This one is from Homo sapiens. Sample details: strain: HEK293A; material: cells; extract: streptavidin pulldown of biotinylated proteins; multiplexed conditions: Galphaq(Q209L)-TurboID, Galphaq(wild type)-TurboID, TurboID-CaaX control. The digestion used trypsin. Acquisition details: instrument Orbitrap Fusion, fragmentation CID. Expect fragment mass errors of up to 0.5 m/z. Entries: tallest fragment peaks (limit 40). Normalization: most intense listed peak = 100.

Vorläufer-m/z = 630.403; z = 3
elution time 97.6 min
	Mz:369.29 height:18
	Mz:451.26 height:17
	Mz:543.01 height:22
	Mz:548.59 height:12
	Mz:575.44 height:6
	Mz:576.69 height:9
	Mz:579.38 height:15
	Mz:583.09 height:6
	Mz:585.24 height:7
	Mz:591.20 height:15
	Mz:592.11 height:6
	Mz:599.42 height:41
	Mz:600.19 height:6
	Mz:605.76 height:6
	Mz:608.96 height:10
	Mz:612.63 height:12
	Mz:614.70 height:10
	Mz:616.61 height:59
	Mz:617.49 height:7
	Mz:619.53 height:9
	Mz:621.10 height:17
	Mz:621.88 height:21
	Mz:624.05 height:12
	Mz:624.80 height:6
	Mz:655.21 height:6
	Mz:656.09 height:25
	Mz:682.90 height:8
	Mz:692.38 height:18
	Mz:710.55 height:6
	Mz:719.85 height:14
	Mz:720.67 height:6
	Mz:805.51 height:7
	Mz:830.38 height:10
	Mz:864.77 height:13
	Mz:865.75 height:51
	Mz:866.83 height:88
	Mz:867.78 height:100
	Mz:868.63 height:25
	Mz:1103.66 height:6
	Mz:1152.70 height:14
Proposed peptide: (tmtpro)-K(tmtpro)PSYILQK(tmtpro) (confident, 99%)
Elemental formula: C70[13C]21H152N14[15N]6O21
Share of listed intensity explained: 27%
Bonds covered: 5 of 7
Protein: Breast cancer type 2 susceptibility protein (BRCA2, P51587)
Assignments: 369.29 b(1)(2+); 451.26 y(1); 543.01 b(4)(2+); 576.69 y(7)(2+); 579.38 y(2); 599.42 b(5)(2+); 656.09 b(6)(2+); 692.38 y(3); 719.85 b(7)(2+); 805.51 y(4); 1152.70 y(7)